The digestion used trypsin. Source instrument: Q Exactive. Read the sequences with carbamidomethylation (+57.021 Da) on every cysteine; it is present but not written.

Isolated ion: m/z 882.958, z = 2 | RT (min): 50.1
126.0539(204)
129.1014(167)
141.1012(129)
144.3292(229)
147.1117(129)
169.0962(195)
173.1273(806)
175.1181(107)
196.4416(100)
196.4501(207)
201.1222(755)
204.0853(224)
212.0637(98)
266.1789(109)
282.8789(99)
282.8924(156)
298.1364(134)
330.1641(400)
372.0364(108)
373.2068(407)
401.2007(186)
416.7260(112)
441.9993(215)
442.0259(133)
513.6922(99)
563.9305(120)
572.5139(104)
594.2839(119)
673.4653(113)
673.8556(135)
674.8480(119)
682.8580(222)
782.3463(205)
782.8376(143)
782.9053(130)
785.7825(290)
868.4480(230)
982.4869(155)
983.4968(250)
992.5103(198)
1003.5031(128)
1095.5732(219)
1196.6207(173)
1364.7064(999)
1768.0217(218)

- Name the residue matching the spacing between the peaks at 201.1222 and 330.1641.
  Observed difference: 129.0419. Matching residue: glutamate (E). Residue mass: 129.0426.

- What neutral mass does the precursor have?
  Evaluating 2 × (m/z − 1.00728) gives 1763.901 Da.

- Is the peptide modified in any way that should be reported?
  No, there is none to report.

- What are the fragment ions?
  y1: 147.1117
y3: 373.2068
y8: 868.4480
y9: 982.4869
y10: 1095.5732
y11: 1196.6207
y13: 1364.7064
y13(2+): 682.8580
b2: 201.1222
b3: 330.1641
b4: 401.2007
y1-18: 129.1014
y13-18(2+): 673.8556
a2: 173.1273
internal-AP-28: 141.1012
internal-AP: 169.0962
internal-EAP: 298.1364

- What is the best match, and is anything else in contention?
    TVEAPATINSASLHPEK (near certain, 99%)

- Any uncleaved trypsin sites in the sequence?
  The peptide contains none.